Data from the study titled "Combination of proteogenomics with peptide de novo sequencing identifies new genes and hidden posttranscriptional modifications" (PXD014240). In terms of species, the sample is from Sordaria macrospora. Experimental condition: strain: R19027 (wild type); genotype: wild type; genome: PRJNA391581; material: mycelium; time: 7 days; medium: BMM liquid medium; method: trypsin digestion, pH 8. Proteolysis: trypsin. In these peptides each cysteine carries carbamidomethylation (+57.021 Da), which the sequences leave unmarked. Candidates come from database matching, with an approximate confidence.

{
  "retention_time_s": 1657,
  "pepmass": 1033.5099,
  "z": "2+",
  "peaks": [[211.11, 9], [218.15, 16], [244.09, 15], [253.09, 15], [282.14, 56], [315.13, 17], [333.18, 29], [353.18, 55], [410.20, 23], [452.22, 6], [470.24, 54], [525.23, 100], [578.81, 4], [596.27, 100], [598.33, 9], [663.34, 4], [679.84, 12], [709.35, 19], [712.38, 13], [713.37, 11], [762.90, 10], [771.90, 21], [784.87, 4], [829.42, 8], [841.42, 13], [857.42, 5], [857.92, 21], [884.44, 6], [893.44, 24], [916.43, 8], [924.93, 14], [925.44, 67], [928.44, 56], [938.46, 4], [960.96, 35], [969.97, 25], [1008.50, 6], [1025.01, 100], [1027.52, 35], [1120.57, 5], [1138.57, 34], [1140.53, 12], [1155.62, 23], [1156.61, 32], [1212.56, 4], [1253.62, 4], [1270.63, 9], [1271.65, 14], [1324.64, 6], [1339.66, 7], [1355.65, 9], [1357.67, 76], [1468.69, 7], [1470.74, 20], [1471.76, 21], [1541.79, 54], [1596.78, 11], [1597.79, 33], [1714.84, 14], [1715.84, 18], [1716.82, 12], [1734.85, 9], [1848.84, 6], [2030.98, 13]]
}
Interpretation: LN(-17.03)AAGDAISDKVSENKHDAK (moderate)
Interpreted peaks: 218.15 is y2; 333.18 is y3; 470.24 is y4; 598.33 is y5; 712.38 is y6; 841.42 is y7; 928.44 is y8; 1027.52 is y9; 1155.62 is y10; 1270.63 is y11; 1357.67 is y12; 1470.74 is y13; 1541.79 is y14; 857.42 is y16^2; 211.11 is b2; 282.14 is b3; 353.18 is b4; 410.20 is b5; 525.23 is b6; 596.27 is b7; 709.35 is b8; 1138.57 is b12; 1468.69 is b15; 1596.78 is b16; 1848.84 is b18; 924.93 is b18^2; 452.22 is y4-18; 1253.62 is y11-17; 1339.66 is y12-18; 762.90 is y14-17^2; 884.44 is y17-17^2; 1120.57 is b12-18; 1715.84 is b17-18; 1716.82 is b17-17; 916.43 is b18-17^2; 1025.01 is prec-17^2; 244.09 is internal-EN; 253.09 is internal-HD; 315.13 is internal-AAGD